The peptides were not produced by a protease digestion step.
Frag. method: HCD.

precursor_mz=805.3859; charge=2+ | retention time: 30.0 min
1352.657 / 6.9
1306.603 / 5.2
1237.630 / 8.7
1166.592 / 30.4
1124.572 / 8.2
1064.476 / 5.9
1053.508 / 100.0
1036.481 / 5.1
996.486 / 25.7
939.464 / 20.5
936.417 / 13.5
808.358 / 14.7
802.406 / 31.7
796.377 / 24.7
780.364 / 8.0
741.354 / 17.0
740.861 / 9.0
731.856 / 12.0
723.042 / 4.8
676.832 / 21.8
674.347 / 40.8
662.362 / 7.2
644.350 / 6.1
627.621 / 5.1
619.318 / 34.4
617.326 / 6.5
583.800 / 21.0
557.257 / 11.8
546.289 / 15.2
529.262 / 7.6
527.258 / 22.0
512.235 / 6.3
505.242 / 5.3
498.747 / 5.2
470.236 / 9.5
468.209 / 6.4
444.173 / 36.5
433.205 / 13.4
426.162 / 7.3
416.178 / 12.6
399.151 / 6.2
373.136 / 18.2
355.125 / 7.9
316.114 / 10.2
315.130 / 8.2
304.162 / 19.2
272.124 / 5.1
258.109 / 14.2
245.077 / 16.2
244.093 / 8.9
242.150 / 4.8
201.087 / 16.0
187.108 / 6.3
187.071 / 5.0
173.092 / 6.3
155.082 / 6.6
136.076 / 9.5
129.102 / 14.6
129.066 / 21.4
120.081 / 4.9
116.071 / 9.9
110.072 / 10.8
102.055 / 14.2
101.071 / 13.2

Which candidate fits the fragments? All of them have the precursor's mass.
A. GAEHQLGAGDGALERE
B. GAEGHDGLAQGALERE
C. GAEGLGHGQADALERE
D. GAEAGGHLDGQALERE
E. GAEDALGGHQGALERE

E = GAEDALGGHQGALERE. Matched b and y ions per candidate: 14 for A, 17 for B, 13 for C, 14 for D and 29 for E.

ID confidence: 99%
Identified fragments:
1053.508,y10
674.347,y6
444.173,b5
619.318,y12++
802.406,y7
1166.592,y11
996.486,y9
796.377,prec-H2O++
527.258,y10++
676.832,y13++
129.066,b2
583.800,y11++
939.464,y8
304.162,y2
373.136,b4
741.354,y14++
245.077,internal-ED
201.087,internal-AE
546.289,y4
808.358,b9
258.109,b3
102.055,Imm-E
936.417,b10
433.205,y3
101.071,a2
416.178,y3-NH3
731.856,b15++
557.257,b6
110.072,Imm-H
316.114,internal-AED
470.236,y8++
1237.630,y12
780.364,a9
355.125,b4-H2O
529.262,y4-NH3
426.162,b5-H2O
1352.657,y13
617.326,y5
173.092,internal-AE-CO
1064.476,b12
498.747,y9++
1306.603,b14
1036.481,y10-NH3
187.071,internal-DA
242.150,internal-ALG